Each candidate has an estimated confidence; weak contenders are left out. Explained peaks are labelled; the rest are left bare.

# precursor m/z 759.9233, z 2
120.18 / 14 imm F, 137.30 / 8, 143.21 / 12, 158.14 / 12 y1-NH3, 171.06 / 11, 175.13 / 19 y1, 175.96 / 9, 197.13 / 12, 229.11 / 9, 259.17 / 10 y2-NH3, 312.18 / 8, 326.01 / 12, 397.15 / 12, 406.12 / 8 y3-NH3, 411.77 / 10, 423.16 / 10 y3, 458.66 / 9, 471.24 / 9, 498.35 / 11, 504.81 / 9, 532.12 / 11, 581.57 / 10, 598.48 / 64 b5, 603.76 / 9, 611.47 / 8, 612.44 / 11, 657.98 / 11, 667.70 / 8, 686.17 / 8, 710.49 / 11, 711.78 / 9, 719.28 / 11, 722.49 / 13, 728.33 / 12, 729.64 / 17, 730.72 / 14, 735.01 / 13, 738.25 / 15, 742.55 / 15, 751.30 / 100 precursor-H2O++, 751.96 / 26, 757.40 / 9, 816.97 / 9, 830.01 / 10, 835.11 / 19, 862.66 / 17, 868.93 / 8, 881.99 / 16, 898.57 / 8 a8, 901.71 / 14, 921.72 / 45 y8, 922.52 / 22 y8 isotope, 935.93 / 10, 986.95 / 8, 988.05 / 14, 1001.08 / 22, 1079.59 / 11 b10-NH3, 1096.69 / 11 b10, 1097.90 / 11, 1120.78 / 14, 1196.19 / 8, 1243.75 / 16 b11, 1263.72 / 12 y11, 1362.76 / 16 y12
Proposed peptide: RVLNDIQSGIFTR (very high)
Modified residues: none
Precursor mass error: +0.4 ppm
Share of listed intensity explained: 40%
Bond coverage: 6 of 12
Protein: Ketol-acid reductoisomerase (NADP(+)) (ilvC, A9VZF3)
Residues: 277-289
Protein's organism: Methylorubrum extorquens
Observed mass: 1517.832 Da

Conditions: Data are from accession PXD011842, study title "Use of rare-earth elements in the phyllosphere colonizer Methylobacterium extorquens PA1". Source organism: Methylorubrum extorquens PA1. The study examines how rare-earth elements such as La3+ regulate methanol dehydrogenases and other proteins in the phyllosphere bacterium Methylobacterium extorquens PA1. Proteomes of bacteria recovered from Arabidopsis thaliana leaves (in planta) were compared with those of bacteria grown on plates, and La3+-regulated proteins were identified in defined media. Sample details: strain: PA1; material: bacterial cells. The proteins had been digested by trypsin. The fragmentation method was HCD, and the measurements were made on Orbitrap Fusion. MS2 resolution: low (0.5 m/z tolerance).